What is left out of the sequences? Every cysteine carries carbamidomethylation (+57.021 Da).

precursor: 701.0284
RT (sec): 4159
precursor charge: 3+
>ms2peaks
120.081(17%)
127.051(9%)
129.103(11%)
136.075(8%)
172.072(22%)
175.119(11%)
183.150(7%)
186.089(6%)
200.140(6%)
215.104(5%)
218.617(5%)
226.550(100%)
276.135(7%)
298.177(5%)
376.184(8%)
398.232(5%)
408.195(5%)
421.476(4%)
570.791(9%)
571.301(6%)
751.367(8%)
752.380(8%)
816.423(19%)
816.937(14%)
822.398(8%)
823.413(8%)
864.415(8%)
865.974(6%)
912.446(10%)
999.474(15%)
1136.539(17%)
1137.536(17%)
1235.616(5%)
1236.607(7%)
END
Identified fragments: b2 (172.072), y14++ (816.423), y9 isotope (1137.536), y9 (1136.539), y8 (999.474), y1 (175.119), y7 (912.446), immonium Y (136.075), int. PIS (298.177), y10 (1235.616)
Call: GNLNAPISVVHSAVIYCMR (confidence 0.90)
Molecular formula: C91H149N27O26S2
Theoretical neutral mass: 2100.0609 Da
Bonds covered: 7 of 18
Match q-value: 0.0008

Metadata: Sampled organism(s): Fomitopsis pinicola. The proteins were cleaved with trypsin. The data come from Orbitrap Exploris 480.